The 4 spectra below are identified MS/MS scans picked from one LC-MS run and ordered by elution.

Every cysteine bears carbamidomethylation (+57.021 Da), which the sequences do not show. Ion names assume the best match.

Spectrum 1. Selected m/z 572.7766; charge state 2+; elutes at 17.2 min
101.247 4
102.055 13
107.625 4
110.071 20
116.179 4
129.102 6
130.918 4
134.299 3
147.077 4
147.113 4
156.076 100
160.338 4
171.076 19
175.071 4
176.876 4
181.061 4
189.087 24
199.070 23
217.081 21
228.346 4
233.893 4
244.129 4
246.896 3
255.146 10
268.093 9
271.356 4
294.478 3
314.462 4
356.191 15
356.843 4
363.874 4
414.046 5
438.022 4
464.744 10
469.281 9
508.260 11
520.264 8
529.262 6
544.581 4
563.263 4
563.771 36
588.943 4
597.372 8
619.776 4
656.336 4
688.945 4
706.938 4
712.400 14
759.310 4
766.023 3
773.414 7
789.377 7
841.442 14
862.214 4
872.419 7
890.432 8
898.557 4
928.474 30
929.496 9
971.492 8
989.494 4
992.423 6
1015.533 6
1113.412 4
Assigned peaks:
- y1, 156.076
- prec-H2O++, 563.771
- y8, 928.474
- a2, 189.087
- b2-H2O, 199.070
- b2, 217.081
- imm. H, 110.071
- y3, 356.191
- y7, 841.442
- y6, 712.400
- a1, 102.055
- y9++, 508.260
- y2, 255.146
- y8++, 464.744
- y4, 469.281
- y5, 597.372
- b7, 789.377
- b9, 989.494
- internal DK, 244.129
- internal SS, 175.071
- internal SS-CO, 147.077
Top hit: (+42.01)-SSSEDKITVH
Confidence in the match: high, 99%
Could also be: none
Mass error: -1.9 ppm

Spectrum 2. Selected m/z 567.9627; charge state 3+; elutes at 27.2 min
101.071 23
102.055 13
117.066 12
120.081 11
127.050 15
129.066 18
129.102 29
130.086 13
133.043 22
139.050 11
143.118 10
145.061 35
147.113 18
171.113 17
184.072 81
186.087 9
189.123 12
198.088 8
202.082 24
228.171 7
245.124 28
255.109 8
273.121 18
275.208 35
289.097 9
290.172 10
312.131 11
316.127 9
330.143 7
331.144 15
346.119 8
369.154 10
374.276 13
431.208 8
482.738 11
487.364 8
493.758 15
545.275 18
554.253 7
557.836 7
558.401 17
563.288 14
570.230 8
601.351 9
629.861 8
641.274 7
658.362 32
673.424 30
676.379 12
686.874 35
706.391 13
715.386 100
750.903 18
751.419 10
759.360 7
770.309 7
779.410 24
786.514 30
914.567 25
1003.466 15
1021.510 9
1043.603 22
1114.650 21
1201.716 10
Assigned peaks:
- y15++, 715.386
- b3-H2O, 184.072
- y14++, 686.874
- y2, 275.208
- b2, 145.061
- y13++, 658.362
- y6, 673.424
- y7, 786.514
- y1-H2O, 129.102
- a4, 245.124
- y8, 914.567
- b3, 202.082
- y17++, 779.410
- imm. Q, 101.071
- y9, 1043.603
- y10, 1114.650
- y1, 147.113
- internal GA, 129.066
- b4, 273.121
- y16++, 750.903
- y5, 558.401
- b2-H2O, 127.050
- y1-NH3, 130.086
- imm. E, 102.055
- y3, 374.276
- y15-H2O++, 706.391
- a2, 117.066
- b5-H2O, 312.131
- b6-H2O, 369.154
- internal GAG, 186.087
- y11++, 601.351
- b4-H2O, 255.109
- b9-H2O, 570.230
- y12++, 629.861
- y4, 487.364
- b11-H2O, 770.309
- internal VK, 228.171
- y10++, 557.836
- b10-H2O, 641.274
- b5, 330.143
Top hit: GSGAGGGGSAEQLDALVKK
Confidence in the match: high, 99%
Could also be: none
Mass error: -1.8 ppm

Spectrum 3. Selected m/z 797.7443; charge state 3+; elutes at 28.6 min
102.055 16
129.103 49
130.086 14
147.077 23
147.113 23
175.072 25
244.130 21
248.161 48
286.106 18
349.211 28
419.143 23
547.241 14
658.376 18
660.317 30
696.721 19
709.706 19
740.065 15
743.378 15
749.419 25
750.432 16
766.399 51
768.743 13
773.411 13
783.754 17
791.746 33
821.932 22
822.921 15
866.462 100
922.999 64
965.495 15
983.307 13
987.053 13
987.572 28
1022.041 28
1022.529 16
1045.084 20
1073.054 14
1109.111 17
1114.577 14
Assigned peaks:
- y15++, 866.462
- y16++, 922.999
- y13++, 766.399
- y1-H2O, 129.103
- y2, 248.161
- prec-H2O+++, 791.746
- b6, 660.317
- y3, 349.211
- b2, 175.072
- y1, 147.113
- a2, 147.077
- b4, 419.143
- internal DK, 244.130
- b3-H2O, 286.106
- imm. E, 102.055
- y1-NH3, 130.086
- b5, 547.241
- y17++, 987.053
Top hit: SSEDKITVHFINRDGETLTTK
Confidence in the match: fairly high, 90%
Could also be: none
Mass error: +1.4 ppm

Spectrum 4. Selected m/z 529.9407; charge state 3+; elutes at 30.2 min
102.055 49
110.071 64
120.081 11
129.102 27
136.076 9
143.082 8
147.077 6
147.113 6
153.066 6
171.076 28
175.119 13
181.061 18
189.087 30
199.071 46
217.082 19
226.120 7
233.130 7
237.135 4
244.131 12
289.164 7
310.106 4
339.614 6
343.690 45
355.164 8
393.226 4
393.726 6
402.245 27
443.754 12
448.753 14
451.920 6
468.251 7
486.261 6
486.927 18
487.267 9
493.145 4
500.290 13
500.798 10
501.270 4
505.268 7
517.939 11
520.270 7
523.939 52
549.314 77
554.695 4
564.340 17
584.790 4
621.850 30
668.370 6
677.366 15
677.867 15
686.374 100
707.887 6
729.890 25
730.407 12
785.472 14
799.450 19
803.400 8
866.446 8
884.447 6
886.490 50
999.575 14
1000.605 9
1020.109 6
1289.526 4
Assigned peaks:
- y5, 686.374
- y4, 549.314
- imm. H, 110.071
- prec-H2O+++, 523.939
- y7, 886.490
- a1, 102.055
- b2-H2O, 199.071
- y5++, 343.690
- a2, 189.087
- y10++, 621.850
- y3, 402.245
- y12++, 729.890
- b2, 217.082
- y12+++, 486.927
- y9++, 564.340
- y11-NH3++, 677.867
- y11-H2O++, 677.366
- y8, 999.575
- y8++, 500.290
- y1, 175.119
- y7++, 443.754
- internal DK, 244.131
- imm. F, 120.081
- y2, 289.164
- y6++, 393.226
- b10-H2O++, 584.790
- internal VH, 237.135
Top hit: (+42.01)-SSEDKITVHFINR
Confidence in the match: high, 99%
Could also be: none
Mass error: -3.1 ppm

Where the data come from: Biological source: Homo sapiens. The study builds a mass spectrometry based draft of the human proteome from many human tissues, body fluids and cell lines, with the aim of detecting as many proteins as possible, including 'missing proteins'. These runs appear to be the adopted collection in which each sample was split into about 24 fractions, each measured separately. Precursor fragmentation: HCD.